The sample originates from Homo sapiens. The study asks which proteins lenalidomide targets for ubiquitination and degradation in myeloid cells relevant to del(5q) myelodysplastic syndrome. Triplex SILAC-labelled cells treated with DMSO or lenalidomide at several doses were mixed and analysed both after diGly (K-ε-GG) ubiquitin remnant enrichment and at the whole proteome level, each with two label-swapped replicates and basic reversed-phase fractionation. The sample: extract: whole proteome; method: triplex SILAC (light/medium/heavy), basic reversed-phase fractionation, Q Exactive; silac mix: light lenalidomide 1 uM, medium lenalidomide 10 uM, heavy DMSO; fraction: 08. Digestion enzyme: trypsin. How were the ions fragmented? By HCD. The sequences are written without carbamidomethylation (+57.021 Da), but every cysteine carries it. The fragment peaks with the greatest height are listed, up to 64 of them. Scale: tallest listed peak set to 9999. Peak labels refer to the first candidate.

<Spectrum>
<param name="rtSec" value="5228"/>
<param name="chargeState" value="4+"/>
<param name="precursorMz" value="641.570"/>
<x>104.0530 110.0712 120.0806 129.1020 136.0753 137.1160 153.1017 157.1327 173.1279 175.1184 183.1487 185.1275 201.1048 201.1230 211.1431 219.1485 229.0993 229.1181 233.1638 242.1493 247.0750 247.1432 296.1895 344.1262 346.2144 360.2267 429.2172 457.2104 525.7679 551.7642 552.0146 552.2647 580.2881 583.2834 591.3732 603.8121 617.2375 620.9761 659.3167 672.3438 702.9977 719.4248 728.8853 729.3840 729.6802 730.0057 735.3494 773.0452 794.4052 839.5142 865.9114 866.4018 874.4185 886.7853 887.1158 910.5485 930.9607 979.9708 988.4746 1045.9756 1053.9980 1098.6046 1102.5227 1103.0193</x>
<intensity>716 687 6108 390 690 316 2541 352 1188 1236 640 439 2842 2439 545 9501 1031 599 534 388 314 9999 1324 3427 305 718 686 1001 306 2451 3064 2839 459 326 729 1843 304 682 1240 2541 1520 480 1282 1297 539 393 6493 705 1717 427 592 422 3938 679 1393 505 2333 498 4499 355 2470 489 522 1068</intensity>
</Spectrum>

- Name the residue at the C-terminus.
  R = arginine.

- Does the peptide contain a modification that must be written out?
  No, there is none to report.

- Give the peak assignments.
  [(175.1184, "y1 +R"), (591.3732, "y4 +FLR"), (296.1895, "y4++"), (525.7679, "y8++"), (603.8121, "y10++ +GV"), (672.3438, "y11++ +H"), (728.8853, "y12++ +L"), (794.4052, "y13++ +M"), (874.4185, "y14++ +C"), (583.2834, "y14+++"), (930.9607, "y15++ +I"), (620.9761, "y15+++"), (988.4746, "y16++ +D"), (659.3167, "y16+++"), (1053.9980, "y17++ +M"), (702.9977, "y17+++"), (1102.5227, "y18++ +P"), (735.3494, "y18+++"), (551.7642, "y18++++"), (773.0452, "y19+++ +L"), (247.1432, "b2 +VF"), (360.2267, "b3 +L"), (865.9114, "y14-NH3++"), (219.1485, "a2"), (183.1487, "int LP-CO"), (201.1048, "int PM-CO"), (201.1230, "int DI-CO"), (211.1431, "int LP"), (229.0993, "int PM"), (229.1181, "int DI"), (247.0750, "int MD"), (344.1262, "int PMD"), (457.2104, "int LPMD"), (617.2375, "int PMDIC"), (104.0530, "immonium M"), (110.0712, "immonium H"), (120.0806, "immonium F"), (552.0146, "y18++++ 13C"), (552.2647, "y18++++ 13C2"), (729.3840, "y12++ 13C"), (1103.0193, "y18++ 13C")]

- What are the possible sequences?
  VFLPMDICMLHGVSQEDFLRR
Chance of being right: 99%